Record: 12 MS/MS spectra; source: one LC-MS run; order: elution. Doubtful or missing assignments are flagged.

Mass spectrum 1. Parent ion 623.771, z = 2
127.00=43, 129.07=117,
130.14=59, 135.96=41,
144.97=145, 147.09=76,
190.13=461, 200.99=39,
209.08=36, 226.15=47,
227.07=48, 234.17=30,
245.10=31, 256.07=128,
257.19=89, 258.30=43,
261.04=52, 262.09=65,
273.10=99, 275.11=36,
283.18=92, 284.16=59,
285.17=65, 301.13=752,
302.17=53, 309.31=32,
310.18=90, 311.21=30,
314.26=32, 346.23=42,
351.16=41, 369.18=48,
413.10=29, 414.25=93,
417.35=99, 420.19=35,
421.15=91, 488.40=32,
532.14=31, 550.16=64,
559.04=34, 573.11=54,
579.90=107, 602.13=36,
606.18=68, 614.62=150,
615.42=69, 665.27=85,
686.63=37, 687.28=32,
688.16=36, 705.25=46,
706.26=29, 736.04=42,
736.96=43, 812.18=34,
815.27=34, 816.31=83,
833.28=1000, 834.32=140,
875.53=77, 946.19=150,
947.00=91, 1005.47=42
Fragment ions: y1 at 147.09 | y2 at 261.04 | y3 at 421.15 | y4 at 550.16 | y5 at 665.27 | y7 at 833.28 | y7++ at 417.35 | b2 at 301.13 | b3 at 414.25 | y1-H2O at 129.07 | y4-H2O at 532.14 | y7-H2O at 815.27 | y7-NH3 at 816.31 | b2-H2O at 283.18 | a1 at 144.97 | a2 at 273.10 | precursor-H2O++ at 614.62 | y7 iso1 at 834.32
Best hit: [Carbamidomethyl]-DQLPADEC[Carbamidomethyl]NK
Match probability: 0.55
Also possible: D[Carbamidomethyl]QLPADEC[Carbamidomethyl]NK (confidence 0.10); something else (confidence 0.35)

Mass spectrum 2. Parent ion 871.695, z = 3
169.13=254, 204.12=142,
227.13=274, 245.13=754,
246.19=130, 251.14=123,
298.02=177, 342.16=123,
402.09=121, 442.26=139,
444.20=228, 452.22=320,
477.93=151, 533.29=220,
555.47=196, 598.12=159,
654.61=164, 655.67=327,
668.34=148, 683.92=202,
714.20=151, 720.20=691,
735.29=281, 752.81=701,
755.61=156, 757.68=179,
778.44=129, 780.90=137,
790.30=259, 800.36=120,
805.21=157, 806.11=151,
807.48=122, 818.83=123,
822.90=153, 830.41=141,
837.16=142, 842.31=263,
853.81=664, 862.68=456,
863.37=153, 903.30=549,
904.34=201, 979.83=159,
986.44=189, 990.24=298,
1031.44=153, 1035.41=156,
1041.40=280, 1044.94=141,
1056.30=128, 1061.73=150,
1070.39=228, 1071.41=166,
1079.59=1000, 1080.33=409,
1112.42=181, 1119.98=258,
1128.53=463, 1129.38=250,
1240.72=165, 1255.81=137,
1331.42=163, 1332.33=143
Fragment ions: y5 at 533.29 | y7 at 735.29 | y9 at 903.30 | y9++ at 452.22 | y10 at 1070.39 | y18++ at 979.83 | y20++ at 1080.33 | y21++ at 1128.53 | y21+++ at 752.81 | b2 at 245.13 | b19++ at 1041.40 | y15-H3PO4++ at 780.90 | y21-H3PO4++ at 1079.59 | b2-H2O at 227.13 | y21-H3PO4+++ or y20+++ at 720.20 | y10 iso1 at 1071.41
Best hit: EDLPAENGETKTEES[Phospho]PASDEAGEK
Match probability: 0.75
Also possible: EDLPAENGETKT[Phospho]EESPASDEAGEK (confidence 0.15); EDLPAENGET[Phospho]KTEESPASDEAGEK (confidence 0.10)

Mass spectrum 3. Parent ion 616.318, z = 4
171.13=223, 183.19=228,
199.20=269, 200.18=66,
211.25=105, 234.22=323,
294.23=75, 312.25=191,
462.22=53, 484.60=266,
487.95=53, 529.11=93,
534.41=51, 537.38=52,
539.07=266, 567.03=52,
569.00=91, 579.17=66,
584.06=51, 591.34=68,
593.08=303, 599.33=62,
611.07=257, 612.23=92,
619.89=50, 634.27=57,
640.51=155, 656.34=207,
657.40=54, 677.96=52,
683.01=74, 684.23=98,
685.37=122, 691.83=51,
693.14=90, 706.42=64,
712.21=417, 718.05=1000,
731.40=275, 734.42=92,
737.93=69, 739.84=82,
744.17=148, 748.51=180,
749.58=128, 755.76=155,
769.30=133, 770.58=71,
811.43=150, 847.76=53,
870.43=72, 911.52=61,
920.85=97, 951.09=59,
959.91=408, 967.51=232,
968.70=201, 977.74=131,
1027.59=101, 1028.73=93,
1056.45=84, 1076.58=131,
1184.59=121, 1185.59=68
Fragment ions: y2 at 234.22 | y4 at 462.22 | y5 at 599.33 | y6 at 656.34 | y7 at 769.30 | y8 at 870.43 | y9 at 967.51 | y16++ at 920.85 | y18++ at 1027.59 | y18+++ at 685.37 | y19+++ at 718.05 | y20+++ at 755.76 | b2 at 199.20 | b3 at 312.25 | b11++ at 619.89 | b12++ at 684.23 | b13++ at 748.51 | y16-H2O++ at 911.52 | b3-H2O at 294.23 | b11-H2O++ at 611.07 | a2 at 171.13 | y6 iso1 at 657.40
Best hit: TPLPTLNERDTEQPTLGHLDSK
Match probability: 0.99
Also possible: none

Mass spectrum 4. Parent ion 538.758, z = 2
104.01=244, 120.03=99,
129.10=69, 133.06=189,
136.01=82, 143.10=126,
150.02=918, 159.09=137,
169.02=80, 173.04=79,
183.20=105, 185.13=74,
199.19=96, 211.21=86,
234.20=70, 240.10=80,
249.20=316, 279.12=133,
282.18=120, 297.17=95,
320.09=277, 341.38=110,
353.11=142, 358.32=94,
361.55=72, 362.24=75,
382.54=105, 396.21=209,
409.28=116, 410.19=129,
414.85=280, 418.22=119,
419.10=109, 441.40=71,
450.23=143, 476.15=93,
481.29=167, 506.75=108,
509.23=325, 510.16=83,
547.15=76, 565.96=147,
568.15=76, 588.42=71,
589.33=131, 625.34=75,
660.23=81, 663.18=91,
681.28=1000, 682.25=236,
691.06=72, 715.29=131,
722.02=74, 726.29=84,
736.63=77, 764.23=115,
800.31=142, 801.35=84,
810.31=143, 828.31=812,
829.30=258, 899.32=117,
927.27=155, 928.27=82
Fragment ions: y1 at 150.02 | y2 at 249.20 | y3 at 396.21 | y5 at 568.15 | b2 at 211.21 | b3 at 282.18 | b4 at 353.11 | b5 at 410.19 | b6 at 509.23 | b8 at 681.28 | b9 at 828.31 | b10 at 927.27 | b8-H2O at 663.18 | b9-H2O at 810.31 | a9 at 800.31 | immonium M at 104.01 | b6 iso1 at 510.16 | b8 iso1 at 682.25 | b9 iso1 at 829.30 | b10 iso1 at 928.27
Best hit: LPAAGVGDM[Oxidation]VM
Match probability: 0.99
Also possible: none

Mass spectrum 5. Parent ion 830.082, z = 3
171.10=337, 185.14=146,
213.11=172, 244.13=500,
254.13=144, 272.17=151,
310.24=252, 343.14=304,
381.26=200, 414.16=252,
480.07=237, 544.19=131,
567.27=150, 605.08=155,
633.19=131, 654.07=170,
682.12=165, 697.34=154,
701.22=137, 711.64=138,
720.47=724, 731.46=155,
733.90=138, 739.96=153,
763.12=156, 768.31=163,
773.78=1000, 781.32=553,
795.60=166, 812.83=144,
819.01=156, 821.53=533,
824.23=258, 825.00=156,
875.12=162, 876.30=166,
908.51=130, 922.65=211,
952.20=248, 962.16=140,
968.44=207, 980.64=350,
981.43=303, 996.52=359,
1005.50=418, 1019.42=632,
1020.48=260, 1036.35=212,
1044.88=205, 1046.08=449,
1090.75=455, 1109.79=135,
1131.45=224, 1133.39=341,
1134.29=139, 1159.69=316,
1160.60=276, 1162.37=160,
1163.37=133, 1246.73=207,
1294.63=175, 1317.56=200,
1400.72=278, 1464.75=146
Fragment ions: y2 at 310.24 | y3 at 381.26 | y5 at 567.27 | y8 at 908.51 | y14++ at 819.01 | y16++ at 952.20 | y17++ at 980.64 | y18++ at 1044.88 | y19+++ at 739.96 | y20++ at 1159.69 | y20+++ at 773.78 | b2 at 171.10 | b3 at 272.17 | b21+++ at 781.32 | b3-H2O at 254.13 | a3 at 244.13 | y4 or y12+++ at 480.07 | precursor-H2O+++ at 824.23
Best hit: AVTEQGHELSNEERN[Deamidated]LLSVAYK
Match probability: 0.75
Also possible: AVTEQGHELSN[Deamidated]EERNLLSVAYK (confidence 0.15)

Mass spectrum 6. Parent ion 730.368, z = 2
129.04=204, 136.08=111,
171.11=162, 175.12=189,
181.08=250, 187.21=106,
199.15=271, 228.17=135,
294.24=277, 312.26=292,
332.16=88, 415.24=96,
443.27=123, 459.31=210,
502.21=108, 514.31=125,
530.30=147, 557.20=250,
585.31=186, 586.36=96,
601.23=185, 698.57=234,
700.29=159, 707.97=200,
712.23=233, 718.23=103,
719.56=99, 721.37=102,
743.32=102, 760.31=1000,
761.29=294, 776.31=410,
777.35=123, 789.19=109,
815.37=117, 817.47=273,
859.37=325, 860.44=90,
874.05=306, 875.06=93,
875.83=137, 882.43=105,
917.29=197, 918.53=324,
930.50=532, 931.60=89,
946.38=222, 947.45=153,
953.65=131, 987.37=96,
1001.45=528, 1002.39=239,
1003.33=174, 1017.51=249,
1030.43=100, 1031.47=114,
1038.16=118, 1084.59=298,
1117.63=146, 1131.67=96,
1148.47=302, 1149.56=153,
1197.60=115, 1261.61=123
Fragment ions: y1 at 175.12 | y6 at 760.31 | y7 at 859.37 | y8 at 930.50 | y9 at 1001.45 | y10 at 1148.47 | y11 at 1261.61 | b2 at 199.15 | b3 at 312.26 | b4 at 459.31 | b5 at 530.30 | b6 at 601.23 | b7 at 700.29 | y6-NH3 at 743.32 | b2-H2O at 181.08 | b3-H2O at 294.24 | a2 at 171.11 | a5 at 502.21 | precursor-H2O++ at 721.37 | y6 iso1 at 761.29 | y7 iso1 at 860.44 | y8 iso1 at 931.60 | y9 iso1 at 1002.39 | y10 iso1 at 1149.56
Best hit: PTLM[Oxidation]AAVPEIMDR
Match probability: 0.95
Also possible: none

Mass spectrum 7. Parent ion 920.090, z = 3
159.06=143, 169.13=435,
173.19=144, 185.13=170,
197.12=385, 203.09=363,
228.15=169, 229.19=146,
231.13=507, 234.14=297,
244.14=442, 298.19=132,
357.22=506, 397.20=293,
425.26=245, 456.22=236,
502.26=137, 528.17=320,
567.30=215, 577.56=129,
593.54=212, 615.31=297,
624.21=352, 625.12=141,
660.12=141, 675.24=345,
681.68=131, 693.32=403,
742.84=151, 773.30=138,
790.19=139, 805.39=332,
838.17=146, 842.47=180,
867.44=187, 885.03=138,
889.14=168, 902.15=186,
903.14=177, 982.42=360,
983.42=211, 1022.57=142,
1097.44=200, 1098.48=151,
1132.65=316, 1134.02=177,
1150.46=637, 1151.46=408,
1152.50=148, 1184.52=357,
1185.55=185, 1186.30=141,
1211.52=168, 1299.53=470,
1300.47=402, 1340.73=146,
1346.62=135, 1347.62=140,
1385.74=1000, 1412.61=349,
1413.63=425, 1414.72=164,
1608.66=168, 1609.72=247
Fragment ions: y2 at 234.14 | y3 at 397.20 | y4 at 528.17 | y5 at 675.24 | y8 at 982.42 | y9 at 1097.44 | y10 at 1184.52 | y11 at 1299.53 | y12 at 1412.61 | y14 at 1608.66 | b2 at 231.13 | b9 at 1150.46 | b10++ at 624.21 | b11 at 1346.62 | b15++ at 889.14 | a2 at 203.09 | y8 iso1 at 983.42 | y9 iso1 at 1098.48 | b9 iso1 at 1151.46 | y10 iso1 at 1185.55 | y11 iso1 at 1300.47 | b11 iso1 at 1347.62
Best hit: TELNYK[Carbamidomethyl]NTEPVLDSDGSYFMYSK
Match probability: 0.50
Also possible: TELNYKNTE[Carbamidomethyl]PVLDSDGSYFMYSK (confidence 0.10); [Carbamidomethyl]-TELNYKNTEPVLDSDGSYFMYSK (confidence 0.05); something else (confidence 0.35)

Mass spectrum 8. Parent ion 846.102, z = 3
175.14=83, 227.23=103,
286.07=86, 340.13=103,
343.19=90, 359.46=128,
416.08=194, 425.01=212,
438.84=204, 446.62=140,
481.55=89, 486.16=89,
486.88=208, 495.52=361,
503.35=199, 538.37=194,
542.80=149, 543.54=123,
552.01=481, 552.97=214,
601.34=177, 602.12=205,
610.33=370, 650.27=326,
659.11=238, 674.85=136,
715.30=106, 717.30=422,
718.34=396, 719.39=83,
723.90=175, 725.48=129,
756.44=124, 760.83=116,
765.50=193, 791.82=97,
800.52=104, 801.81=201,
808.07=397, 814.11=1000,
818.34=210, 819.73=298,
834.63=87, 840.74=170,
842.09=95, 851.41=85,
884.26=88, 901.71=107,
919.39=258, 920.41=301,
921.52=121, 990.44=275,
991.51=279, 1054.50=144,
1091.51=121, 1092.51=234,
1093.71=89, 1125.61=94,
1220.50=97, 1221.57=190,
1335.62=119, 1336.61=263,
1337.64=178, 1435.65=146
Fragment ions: y1 at 175.14 | y6 at 717.30 | y7 at 818.34 | y8 at 919.39 | y9 at 990.44 | y10 at 1091.51 | y11 at 1220.50 | y12 at 1335.62 | b2 at 286.07 | b7++ at 438.84 | b9++ at 552.01 | b6-H3PO4++ at 340.13 | b8++ or y9++ at 495.52 | b11-H3PO4++ or y11++ at 610.33 | b11-H2O++ or b11-NH3++ at 650.27 | b11++ or y12-H2O++ at 659.11
Best hit: ERPRS[Phospho]AVLLVDETATTPIFANR
Match probability: 0.90
Also possible: none

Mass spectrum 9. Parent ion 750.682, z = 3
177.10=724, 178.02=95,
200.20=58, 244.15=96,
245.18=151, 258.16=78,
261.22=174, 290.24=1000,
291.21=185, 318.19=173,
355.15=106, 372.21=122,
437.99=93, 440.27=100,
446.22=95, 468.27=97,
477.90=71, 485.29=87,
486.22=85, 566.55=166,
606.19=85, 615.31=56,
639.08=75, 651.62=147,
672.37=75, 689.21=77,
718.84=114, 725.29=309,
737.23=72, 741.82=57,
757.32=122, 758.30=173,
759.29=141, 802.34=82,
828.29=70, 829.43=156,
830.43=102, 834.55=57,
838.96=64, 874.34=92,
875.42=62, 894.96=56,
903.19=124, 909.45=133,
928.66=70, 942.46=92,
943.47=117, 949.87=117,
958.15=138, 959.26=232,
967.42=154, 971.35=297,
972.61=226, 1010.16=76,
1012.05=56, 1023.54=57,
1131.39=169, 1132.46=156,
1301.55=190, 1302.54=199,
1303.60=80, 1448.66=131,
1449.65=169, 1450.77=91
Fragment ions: y2 at 261.22 | y5 at 606.19 | y6 at 737.23 | y7 at 874.34 | y8 at 971.35 | y9 at 1131.39 | y9++ at 566.55 | y11 at 1301.55 | y11++ at 651.62 | y12 at 1448.66 | y12++ at 725.29 | y15++ at 903.19 | y16++ at 967.42 | y17++ at 1023.54 | b2 at 318.19 | b3 at 446.22 | b6 at 802.34 | b12++ at 757.32 | y2-NH3 at 244.15 | y14-H2O++ at 829.43 | y16-H2O++ at 958.15 | b5-NH3 at 672.37 | a1 at 177.10 | a2 at 290.24 | y7 iso1 at 875.42
Best hit: [Carbamidomethyl]-FIQENIFGIC[Carbamidomethyl]PHMTEDNK
Match probability: 0.80
Also possible: something else (confidence 0.20)

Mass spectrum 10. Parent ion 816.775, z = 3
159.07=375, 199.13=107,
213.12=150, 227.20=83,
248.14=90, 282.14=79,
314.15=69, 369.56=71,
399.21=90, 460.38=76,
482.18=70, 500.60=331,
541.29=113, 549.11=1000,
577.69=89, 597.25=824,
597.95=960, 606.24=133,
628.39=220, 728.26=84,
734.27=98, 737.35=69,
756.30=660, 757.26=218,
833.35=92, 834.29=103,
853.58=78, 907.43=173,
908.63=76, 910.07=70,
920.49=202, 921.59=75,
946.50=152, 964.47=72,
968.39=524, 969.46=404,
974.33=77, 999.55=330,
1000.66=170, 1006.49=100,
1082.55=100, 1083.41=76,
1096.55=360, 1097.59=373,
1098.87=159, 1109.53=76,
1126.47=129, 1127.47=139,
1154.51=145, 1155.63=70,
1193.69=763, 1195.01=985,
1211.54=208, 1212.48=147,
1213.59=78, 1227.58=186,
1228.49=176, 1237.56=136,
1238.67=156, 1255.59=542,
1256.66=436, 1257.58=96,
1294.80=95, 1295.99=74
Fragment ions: y2 at 248.14 | y4 at 460.38 | y9 at 999.55 | y9++ at 500.60 | y10 at 1096.55 | y10++ at 549.11 | y11 at 1193.69 | y11++ at 597.25 | y12 at 1294.80 | b4 at 541.29 | b6 at 756.30 | b7 at 853.58 | b8 at 968.39 | b9 at 1154.51 | b9++ at 577.69 | b10 at 1255.59 | b10-H2O at 1237.56 | a9 at 1126.47 | b5 or b10++ at 628.39 | immonium W at 159.07 | b6 iso1 at 757.26 | b8 iso1 at 969.46 | y9 iso1 at 1000.66 | b9 iso1 at 1155.63 | b10 iso1 at 1256.66 | y12 iso1 at 1295.99
Best hit: [Carbamidomethyl]-VREVSQPDWTPPPEVTLVLTK
Match probability: 0.65
Also possible: something else (confidence 0.35)

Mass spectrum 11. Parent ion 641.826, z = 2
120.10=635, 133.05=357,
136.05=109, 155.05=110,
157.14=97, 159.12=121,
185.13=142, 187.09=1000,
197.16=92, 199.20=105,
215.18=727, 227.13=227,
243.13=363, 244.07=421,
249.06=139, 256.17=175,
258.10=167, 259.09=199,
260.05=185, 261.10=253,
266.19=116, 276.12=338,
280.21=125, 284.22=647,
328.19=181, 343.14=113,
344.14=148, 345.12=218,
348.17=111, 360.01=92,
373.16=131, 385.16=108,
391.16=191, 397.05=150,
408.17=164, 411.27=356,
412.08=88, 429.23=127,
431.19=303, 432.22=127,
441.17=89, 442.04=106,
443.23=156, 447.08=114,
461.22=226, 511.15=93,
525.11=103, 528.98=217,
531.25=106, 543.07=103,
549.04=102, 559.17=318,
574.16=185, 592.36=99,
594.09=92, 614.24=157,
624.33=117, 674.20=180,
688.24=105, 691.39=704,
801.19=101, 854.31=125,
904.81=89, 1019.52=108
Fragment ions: y1 at 133.05 | y2 at 261.10 | y3 at 408.17 | y5 at 691.39 | y6 at 854.31 | b2 at 215.18 | b3 at 328.19 | b4 at 429.23 | b5 at 592.36 | y2-H2O at 243.13 | y2-NH3 at 244.07 | y3-NH3 at 391.16 | b2-H2O at 197.16 | b4-H2O at 411.27 | a2 at 187.09 | immonium F at 120.10 | immonium Y at 136.05 | immonium W at 159.12 | b4-H2O iso1 at 412.08
Best hit: TIITYPWFQN
Match probability: 0.99
Also possible: none

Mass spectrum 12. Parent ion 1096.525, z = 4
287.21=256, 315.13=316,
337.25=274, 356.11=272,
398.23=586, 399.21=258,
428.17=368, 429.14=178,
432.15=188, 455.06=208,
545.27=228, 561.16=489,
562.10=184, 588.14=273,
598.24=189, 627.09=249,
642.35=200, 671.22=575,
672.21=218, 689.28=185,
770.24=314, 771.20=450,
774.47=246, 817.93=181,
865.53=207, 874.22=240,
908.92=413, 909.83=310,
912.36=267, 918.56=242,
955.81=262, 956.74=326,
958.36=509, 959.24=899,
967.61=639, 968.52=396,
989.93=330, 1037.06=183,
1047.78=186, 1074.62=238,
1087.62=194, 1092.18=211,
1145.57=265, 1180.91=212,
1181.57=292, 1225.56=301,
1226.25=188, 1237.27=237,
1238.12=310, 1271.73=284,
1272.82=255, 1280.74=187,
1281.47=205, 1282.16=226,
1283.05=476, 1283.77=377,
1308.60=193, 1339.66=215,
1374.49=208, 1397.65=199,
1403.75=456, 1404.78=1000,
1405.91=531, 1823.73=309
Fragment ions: y5 at 561.16 | y12 at 1397.65 | y18++ at 955.81 | y20++ at 1047.78 | y23++ at 1225.56 | b12++ at 774.47 | b13++ at 817.93 | b16++ at 967.61 | b20++ at 1180.91 | b21++ at 1237.27 | b22++ at 1280.74 | b3-H2O at 398.23 | b22-H2O++ at 1271.73 | y8-NH3 or b14-H2O++ at 865.53 | y5 iso1 at 562.10
Best hit: RMQDYQDSC[Carbamidomethyl]ILHSLSVPEEAISPGVTASWIEAHLPDDSK with an M+1 precursor
Match probability: 0.55
Also possible: something else (confidence 0.45)

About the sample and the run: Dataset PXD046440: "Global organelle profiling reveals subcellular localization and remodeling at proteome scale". Species listed for the study: Homo sapiens and Human coronavirus OC43. The study maps the subcellular location of human proteins by immuno-capture of organelles and subcellular structures from HEK293 cells carrying CRISPR-introduced endogenous tags, followed by mass spectrometry. It also profiles how protein localization changes after infection with coronavirus OC43. A centrifugation-based nuclear/organelle/cytosol fractionation complements the immunoprecipitations. Sample details: strain: HEK293; material: cells. Peptides were produced with trypsin as the protease. These are HCD spectra acquired on Orbitrap Fusion Lumos. Fragment masses are of low resolution, good to about 0.5 m/z.